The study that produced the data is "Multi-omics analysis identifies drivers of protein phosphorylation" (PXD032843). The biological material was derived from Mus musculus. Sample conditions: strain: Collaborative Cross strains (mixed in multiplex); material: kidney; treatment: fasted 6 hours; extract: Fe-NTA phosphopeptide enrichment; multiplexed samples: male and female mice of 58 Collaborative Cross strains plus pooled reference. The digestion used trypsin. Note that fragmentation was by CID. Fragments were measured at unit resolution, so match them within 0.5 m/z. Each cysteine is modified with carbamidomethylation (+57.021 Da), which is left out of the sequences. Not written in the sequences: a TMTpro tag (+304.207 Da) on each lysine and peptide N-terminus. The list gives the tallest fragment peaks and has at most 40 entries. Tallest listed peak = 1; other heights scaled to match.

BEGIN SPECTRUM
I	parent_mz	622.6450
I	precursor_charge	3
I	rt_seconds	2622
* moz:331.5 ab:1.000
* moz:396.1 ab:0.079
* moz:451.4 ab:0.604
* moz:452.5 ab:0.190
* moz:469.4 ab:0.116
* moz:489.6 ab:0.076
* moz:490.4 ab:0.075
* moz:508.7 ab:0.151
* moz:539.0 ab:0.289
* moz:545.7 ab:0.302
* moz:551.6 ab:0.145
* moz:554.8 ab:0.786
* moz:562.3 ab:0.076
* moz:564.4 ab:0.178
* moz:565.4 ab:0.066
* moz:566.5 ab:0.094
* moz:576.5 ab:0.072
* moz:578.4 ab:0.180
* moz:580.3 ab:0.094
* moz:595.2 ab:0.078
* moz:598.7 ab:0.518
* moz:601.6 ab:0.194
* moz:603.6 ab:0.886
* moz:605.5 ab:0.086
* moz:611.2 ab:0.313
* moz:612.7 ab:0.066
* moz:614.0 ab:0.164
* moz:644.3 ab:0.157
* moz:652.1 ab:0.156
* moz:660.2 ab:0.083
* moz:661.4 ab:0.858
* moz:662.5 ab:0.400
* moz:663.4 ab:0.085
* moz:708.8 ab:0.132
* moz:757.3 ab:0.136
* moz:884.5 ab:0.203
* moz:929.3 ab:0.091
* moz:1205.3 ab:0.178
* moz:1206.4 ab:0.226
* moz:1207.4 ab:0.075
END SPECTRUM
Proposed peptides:
- S[Phospho]GDLGDM[Oxidation]EPLK, probability 99%
Monoisotopic mass: 1864.9139 Da
Mass error: -0.4 ppm
Intensity explained: 54%
Cleavages seen: 7 of 10
Species: Mus musculus
Observed mass: 1864.913 Da
Order taken from the database: S1-D3, G5-D6
Fragment assignments:
331.5  y3++
451.4  y1
452.5  y1 isotope
469.4  y5++
489.6  b7-H3PO4++
539.0  b7++
564.4  y2
565.4  y2 isotope
603.6  b8++
644.3  b3
652.1  b9++
661.4  y3
662.5  y3 isotope
757.3  b4
929.3  b6